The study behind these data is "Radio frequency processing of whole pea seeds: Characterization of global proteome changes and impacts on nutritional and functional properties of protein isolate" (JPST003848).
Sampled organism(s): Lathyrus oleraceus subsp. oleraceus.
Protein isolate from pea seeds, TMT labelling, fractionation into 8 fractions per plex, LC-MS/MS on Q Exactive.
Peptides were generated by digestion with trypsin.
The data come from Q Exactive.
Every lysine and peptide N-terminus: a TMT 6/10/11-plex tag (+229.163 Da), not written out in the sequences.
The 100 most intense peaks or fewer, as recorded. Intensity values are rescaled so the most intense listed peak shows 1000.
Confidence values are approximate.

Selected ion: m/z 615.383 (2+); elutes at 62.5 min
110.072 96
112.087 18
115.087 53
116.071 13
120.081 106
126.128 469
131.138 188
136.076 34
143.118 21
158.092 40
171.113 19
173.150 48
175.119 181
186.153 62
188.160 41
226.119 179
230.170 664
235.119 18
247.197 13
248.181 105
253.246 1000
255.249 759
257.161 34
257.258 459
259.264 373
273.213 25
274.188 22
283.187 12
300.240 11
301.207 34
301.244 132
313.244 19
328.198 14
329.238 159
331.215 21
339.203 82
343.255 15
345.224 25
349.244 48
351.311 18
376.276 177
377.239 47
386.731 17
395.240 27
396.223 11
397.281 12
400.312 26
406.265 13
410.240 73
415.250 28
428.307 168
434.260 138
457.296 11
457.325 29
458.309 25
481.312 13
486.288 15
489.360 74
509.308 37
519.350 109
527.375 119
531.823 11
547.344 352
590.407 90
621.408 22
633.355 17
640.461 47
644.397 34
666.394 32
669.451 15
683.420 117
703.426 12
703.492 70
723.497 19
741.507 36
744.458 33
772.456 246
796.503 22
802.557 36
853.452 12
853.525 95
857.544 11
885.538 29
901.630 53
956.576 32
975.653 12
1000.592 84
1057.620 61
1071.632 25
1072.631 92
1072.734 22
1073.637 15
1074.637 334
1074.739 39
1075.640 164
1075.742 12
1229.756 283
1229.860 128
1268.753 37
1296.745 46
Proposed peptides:
  FGLPQIAVR, probability 99%
Chemical formula: C55[13C]4H97N14[15N]O13 | Theoretical neutral mass: 1228.7495 Da | Explained intensity: 38% | Bonds covered: 8 of 8 | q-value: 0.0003
Peak assignments: imm(R-NH3) at 112.09, imm(F) at 120.08, reporter at 126.13, reporter at 131.14, y1-NH3 at 158.09, y1 at 175.12, intact tag at 230.17, y2-NH3 at 257.16, y2 at 274.19, y3-NH3 at 328.20, int LPQ at 339.20, y3 at 345.22, a1 at 349.24, b1 at 377.24, int GLPQ at 396.22, a2 at 406.27, int PQIA at 410.24, b2 at 434.26, y4 at 458.31, int PQIAV at 509.31, a3 at 519.35, b3 at 547.34, b4 at 644.40, y6-NH3 at 666.39, y6 at 683.42, a5 at 744.46, b5 at 772.46, y7 at 796.50, y8 at 853.53, a6 at 857.54, b6 at 885.54, b7 at 956.58, prec at 1229.76
Probably co-isolated: VVVLTLK/2 at m/z 615.43, with y1 at 376.28, b2 at 428.31, y2 at 489.36, b3 at 527.38, y3 at 590.41, b4 at 640.46, y4 at 703.49, b5 at 741.51, y5 at 802.56, y6 at 901.63